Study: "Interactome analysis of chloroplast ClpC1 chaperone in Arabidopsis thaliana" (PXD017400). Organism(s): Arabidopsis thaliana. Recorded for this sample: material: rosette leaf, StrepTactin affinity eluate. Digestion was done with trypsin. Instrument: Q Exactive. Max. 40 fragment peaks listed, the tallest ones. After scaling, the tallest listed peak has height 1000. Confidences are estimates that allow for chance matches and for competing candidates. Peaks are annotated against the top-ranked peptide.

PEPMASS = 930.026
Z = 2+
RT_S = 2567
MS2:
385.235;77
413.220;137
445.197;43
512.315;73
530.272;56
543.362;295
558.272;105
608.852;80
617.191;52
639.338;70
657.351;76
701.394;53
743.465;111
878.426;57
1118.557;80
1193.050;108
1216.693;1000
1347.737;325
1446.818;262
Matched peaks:
| m/z | ion |
|---|---|
| 743.465 | y7 |
| 1216.693 | y11 |
| 608.852 | y11++ |
| 1347.737 | y12 |
| 1446.818 | y13 |
| 512.315 | b5 |
Suggested sequence: GELIVMPYNVSLPVSLK (0.90)
Modifications: none | Molecular formula: C86H143N19O24S | Intensity explained: 61% | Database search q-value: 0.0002 | Observed mass: 1858.037 Da | Order not fixed by the main ion series: G1-I4, P7-V10, S11-K17